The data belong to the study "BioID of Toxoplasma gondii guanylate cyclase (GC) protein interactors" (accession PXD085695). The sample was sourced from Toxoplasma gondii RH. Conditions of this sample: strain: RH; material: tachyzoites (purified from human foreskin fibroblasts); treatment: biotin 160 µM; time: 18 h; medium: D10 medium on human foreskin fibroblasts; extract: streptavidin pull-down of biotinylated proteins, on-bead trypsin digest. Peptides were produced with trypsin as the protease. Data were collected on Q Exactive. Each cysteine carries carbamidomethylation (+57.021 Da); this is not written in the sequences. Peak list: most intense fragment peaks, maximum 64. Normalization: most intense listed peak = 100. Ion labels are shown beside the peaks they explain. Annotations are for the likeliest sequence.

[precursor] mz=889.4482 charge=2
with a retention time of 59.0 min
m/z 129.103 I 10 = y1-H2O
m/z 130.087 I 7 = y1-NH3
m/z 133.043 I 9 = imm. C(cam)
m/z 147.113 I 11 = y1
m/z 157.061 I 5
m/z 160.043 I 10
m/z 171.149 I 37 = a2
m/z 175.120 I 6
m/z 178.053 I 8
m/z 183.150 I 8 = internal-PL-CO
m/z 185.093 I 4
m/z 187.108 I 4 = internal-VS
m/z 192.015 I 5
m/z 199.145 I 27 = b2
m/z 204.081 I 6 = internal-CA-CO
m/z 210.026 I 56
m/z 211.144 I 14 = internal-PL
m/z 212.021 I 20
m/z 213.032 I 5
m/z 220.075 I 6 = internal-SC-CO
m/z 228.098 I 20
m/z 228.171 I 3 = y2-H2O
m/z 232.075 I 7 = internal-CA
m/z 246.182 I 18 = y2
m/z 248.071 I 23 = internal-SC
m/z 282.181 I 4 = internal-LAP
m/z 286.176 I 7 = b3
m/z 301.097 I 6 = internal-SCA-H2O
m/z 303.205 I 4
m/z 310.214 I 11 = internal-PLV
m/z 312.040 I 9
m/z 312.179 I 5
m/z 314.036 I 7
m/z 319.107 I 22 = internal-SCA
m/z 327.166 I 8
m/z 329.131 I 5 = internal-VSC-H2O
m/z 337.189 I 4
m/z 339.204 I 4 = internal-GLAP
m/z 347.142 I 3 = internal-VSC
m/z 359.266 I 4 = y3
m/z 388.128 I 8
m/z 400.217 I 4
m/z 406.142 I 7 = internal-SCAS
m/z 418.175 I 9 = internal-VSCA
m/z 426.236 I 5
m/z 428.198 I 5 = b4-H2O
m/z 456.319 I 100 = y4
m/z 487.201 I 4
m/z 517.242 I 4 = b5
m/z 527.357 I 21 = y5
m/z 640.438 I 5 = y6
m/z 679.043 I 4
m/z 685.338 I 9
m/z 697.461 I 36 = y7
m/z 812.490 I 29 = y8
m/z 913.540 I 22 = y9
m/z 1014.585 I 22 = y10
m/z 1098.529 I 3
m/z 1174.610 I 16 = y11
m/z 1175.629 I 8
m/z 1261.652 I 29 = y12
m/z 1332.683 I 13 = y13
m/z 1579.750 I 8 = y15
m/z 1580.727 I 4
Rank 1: VVSCASCTTN[Deamidated]GLAPLVK
Confidence in the match: very high
Competing matches: n/a
Modified residues: deamidation on N10
Calculated monoisotopic mass: 1776.8750 Da
Explained intensity: 72%
Bonds covered: 15 of 16
Measured neutral mass: 1776.882 Da
Order not fixed by the main ion series: none